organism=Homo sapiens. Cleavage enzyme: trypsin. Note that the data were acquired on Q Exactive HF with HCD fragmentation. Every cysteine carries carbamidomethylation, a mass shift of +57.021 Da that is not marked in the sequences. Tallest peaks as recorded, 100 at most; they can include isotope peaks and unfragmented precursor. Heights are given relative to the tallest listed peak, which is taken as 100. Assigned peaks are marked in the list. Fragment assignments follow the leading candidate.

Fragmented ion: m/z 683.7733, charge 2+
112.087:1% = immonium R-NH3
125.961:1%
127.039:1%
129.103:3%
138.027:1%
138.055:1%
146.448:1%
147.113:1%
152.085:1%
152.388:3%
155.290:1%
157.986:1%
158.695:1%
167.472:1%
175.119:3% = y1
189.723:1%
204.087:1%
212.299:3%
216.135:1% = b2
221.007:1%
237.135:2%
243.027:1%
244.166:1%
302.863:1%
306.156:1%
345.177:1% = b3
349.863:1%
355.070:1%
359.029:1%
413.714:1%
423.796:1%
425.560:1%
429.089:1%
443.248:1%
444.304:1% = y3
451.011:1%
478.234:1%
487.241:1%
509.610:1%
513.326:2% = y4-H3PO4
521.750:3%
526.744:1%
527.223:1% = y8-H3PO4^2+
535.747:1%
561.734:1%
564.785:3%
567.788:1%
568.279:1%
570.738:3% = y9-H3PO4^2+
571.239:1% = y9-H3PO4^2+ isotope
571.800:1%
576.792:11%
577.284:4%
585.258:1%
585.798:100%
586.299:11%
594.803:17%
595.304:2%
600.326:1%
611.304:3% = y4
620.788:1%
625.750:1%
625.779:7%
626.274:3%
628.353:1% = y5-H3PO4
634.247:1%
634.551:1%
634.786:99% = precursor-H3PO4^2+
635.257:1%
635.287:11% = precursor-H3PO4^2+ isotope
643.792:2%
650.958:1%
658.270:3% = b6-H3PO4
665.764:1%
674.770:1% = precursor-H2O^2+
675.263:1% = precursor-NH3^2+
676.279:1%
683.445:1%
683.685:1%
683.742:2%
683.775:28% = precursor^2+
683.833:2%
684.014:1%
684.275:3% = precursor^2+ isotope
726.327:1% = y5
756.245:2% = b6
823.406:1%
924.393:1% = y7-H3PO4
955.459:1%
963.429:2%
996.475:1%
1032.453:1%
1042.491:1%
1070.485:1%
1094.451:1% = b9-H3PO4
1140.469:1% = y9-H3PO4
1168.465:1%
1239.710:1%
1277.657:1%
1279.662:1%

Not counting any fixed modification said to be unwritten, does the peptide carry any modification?
Yep: phosphorylation on S4 and phosphorylation on S7.

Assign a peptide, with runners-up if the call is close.
KSES(+79.97)EDS(+79.97)IRR (prob. 85%) / KS(+79.97)ESEDS(+79.97)IRR (prob. 15%)
Too few site-determining ions to place the modification firmly.